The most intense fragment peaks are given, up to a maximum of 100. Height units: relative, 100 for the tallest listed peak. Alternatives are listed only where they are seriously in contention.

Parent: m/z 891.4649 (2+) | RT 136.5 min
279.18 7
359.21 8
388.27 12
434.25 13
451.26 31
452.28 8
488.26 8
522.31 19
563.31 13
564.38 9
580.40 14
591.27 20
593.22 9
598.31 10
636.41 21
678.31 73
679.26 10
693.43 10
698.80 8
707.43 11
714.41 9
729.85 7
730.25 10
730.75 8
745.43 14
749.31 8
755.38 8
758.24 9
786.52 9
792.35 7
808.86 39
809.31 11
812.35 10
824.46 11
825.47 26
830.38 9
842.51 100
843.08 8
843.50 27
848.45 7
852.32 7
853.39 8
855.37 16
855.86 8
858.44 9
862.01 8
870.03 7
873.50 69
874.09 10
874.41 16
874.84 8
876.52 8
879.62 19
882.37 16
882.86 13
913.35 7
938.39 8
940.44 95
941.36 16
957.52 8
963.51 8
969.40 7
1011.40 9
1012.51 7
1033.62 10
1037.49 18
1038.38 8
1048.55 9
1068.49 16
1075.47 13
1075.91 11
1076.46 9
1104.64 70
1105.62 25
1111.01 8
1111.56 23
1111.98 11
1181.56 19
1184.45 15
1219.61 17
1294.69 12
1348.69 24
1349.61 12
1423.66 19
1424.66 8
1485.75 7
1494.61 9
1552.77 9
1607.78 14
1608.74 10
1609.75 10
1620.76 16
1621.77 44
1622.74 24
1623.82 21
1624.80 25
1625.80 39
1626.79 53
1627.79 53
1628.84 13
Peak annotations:
842.51	y7
940.44	b5
678.31	b3
1104.64	y9
825.47	b4 or y7-NH3
1105.62	y9 isotope
1348.69	y11
1423.66	b9
1181.56	b7
1219.61	y10
882.37	prec-H2O²⁺
1068.49	b6
941.36	b5 isotope
1607.78	b11
434.25	b1
563.31	b2
1349.61	y11 isotope
1294.69	b8
1608.74	b11 isotope
679.26	b3 isotope
714.41	y6
1494.61	b10
488.26	y4
957.52	y8
359.21	y3
1424.66	b9 isotope
Proposed sequence: [TMTpro]-EEDFDQLLEALR
Match confidence: 99%
Chemical formula: C72[13C]7H125N17[15N]2O27
Cleavages seen: 11 of 11
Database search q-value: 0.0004
Species: Homo sapiens
Neutral mass: 1780.915 Da
Stretches of unproven order: none

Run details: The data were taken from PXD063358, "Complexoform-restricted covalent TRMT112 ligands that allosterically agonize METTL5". Species of origin: Homo sapiens. Conditions of this sample: strain: Ramos; material: cells; extract: streptavidin enrichment of probe-labelled proteins (protein-directed ABPP); method: TMT multiplex, MS3, Orbitrap; multiplexed conditions: DMSO or competitors FWG-1A, FWG-1B, FWG-2A, FWG-2B (50 µM, 3 h) followed by alkyne probes FWG-3A, FWG-3B, FWG-4A, FWG-4B (10 µM, 1 h); fraction: 05. Enzymatic digestion was performed using trypsin. The spectra were recorded with CID fragmentation. Low-resolution MS/MS; allow 0.5 m/z on fragment masses.